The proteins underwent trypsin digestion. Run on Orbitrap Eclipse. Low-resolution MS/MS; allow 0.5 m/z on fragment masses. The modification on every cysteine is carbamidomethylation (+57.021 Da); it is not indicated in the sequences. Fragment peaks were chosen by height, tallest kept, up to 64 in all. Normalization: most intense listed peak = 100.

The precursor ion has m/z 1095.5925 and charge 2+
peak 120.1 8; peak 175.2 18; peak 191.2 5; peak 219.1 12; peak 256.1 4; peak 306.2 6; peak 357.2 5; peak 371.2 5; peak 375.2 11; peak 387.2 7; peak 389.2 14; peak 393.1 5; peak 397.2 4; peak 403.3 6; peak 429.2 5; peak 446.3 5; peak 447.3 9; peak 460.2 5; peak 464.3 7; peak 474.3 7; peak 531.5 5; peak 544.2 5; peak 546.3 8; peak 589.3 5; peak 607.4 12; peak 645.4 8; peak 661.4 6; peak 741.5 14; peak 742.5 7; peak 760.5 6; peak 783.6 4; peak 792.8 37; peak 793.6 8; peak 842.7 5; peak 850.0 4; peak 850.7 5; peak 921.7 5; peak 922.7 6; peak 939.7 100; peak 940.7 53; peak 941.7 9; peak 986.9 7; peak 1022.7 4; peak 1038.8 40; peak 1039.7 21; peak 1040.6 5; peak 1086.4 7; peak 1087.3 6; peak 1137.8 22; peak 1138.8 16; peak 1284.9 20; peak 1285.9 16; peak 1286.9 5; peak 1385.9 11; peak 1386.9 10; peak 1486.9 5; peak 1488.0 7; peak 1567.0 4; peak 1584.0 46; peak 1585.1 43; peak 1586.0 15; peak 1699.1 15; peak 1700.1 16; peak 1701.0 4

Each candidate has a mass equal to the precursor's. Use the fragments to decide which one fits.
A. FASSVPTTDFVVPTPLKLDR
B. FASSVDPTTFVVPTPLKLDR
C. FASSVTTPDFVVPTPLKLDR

It is B, FASSVDPTTFVVPTPLKLDR. b and y ions that find a matching peak: 16 for A, 20 for B and 15 for C.

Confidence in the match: near certain, 99%
Peak assignments: y8 at 939.7, y8+i at 940.7, y14 at 1584.0, y14+i at 1585.1, y9 at 1038.8, y14(2+) at 792.8, y10 at 1137.8, y9+i at 1039.7, y11 at 1284.9, y1 at 175.2, y10+i at 1138.8, y11+i at 1285.9, y15+i at 1700.1, y15 at 1699.1, y6 at 741.5, b6 at 607.4, b2 at 219.1, y12 at 1385.9, b4-H2O at 375.2, y12+i at 1386.9, b5-H2O at 474.3, y6+i at 742.5, a5 at 464.3, y18(2+) at 986.9, b3 at 306.2, y3 at 403.3, y8-NH3 at 922.7, y7 at 842.7, b6-H2O at 589.3, y8-H2O at 921.7, y4 at 531.5, y13 at 1486.9, b4 at 393.1, a2 at 191.2, y14-H2O(2+) at 783.6, y14-NH3 at 1567.0